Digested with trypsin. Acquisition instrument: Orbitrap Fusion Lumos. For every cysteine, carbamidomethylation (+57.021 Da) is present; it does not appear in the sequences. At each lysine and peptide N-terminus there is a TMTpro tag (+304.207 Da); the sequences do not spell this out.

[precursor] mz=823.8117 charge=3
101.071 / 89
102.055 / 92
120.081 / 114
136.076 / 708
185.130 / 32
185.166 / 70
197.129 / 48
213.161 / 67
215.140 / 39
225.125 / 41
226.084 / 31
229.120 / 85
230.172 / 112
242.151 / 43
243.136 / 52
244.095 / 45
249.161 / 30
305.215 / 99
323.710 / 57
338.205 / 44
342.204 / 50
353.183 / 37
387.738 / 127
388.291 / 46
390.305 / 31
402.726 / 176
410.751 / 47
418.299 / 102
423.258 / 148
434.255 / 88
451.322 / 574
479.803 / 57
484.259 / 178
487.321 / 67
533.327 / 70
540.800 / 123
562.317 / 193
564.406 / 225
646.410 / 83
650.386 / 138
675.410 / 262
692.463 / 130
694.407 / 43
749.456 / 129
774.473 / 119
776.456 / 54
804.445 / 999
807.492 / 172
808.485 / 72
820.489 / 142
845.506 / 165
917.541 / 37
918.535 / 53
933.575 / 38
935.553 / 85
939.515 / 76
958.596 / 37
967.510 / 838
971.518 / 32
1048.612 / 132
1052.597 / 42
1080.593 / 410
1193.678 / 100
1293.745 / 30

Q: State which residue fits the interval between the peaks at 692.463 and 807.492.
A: The step is 115.029; aspartate (D) has residue mass 115.027 and matches it.

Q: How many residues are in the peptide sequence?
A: The peptide is 15 residues long.

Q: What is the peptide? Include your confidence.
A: EQLEYIIVELQDQLK - almost certain, 99%

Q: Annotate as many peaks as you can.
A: 101.071 -> immonium Q, 102.055 -> immonium E, 136.076 -> immonium Y, 185.166 -> int. IV-28, 213.161 -> int. IV, 215.140 -> int. LE-28, 225.125 -> int. LE-18, 229.120 -> int. VE, 242.151 -> int. QL, 243.136 -> int. LE, 244.095 -> int. QD, 305.215 -> intact tag, 342.204 -> int. IVE, 434.255 -> b1, 451.322 -> y1, 562.317 -> b2, 564.406 -> y2, 692.463 -> y3, 804.445 -> b4, 807.492 -> y4, 917.541 -> y5-18, 935.553 -> y5, 939.515 -> a5, 967.510 -> b5, 1052.597 -> a6, 1080.593 -> b6, 1193.678 -> b7

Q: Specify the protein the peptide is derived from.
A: RUN domain-containing protein 3B (Rundc3b, Q6PDC0), residues 307 to 321.